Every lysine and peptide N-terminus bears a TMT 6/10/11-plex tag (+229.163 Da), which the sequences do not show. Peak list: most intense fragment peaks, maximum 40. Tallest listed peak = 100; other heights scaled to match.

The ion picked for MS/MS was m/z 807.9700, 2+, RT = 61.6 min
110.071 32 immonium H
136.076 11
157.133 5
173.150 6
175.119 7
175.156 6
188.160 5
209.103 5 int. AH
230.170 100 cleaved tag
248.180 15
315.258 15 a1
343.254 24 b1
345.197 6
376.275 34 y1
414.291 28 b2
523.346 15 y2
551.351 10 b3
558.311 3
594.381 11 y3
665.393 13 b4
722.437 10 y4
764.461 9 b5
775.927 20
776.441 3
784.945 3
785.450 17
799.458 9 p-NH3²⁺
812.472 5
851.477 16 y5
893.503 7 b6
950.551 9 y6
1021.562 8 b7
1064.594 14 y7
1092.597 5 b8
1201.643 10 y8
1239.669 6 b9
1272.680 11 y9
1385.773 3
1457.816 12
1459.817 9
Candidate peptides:
1) IAHNVEQAFK, probability 0.99
Molecular formula: C68[13C]8H121N17[15N]2O19
Precursor mass error: -2.5 ppm
Explained intensity: 75%
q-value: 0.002
Source protein: Putative GTPase (rab1b, Q9BHN1)
Position in protein: 154-163
Taxon: Plasmodium falciparum
Order not fixed by the main ion series: none

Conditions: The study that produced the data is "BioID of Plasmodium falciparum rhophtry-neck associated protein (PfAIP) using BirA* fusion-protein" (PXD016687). Sample: Plasmodium falciparum. Sample details: material: schizont-infected erythrocytes; genotype: PfAIP-2xFKBP-GFP with mCherry-FRB-BirA* ligase; extract: streptavidin enrichment of biotinylated proteins; method: TMT labelling, nanoLC-MS/MS Q Exactive Plus, positive DDA; mixed samples: rapalog-treated and untreated. Proteolysis was carried out with trypsin.